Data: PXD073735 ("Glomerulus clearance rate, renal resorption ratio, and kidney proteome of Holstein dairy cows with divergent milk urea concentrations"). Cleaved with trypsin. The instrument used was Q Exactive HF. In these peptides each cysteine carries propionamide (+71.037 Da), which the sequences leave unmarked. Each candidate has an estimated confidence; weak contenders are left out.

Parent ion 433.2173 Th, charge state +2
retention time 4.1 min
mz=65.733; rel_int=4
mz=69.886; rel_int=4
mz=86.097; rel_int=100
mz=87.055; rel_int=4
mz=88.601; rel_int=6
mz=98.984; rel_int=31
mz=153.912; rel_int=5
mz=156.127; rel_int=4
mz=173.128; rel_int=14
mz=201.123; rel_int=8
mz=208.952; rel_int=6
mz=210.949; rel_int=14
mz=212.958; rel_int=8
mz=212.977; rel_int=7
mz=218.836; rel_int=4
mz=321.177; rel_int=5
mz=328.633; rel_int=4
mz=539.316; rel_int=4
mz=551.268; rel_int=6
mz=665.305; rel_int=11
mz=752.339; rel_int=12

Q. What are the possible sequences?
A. ISNTESSK
Est. probability: 98%

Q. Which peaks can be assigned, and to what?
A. Imm-L/I 86.097; Imm-N 87.055; a2+ 173.128; b2+ 201.123; y3+ 321.177; y5+ 551.268; y6+ 665.305; y7+ 752.339

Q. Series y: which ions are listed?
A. y3, y5, y6 and y7.

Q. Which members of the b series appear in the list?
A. b2.

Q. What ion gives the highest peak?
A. m/z 86.097 is identified as Imm-L/I, representing the immonium ion of leucine or isoleucine.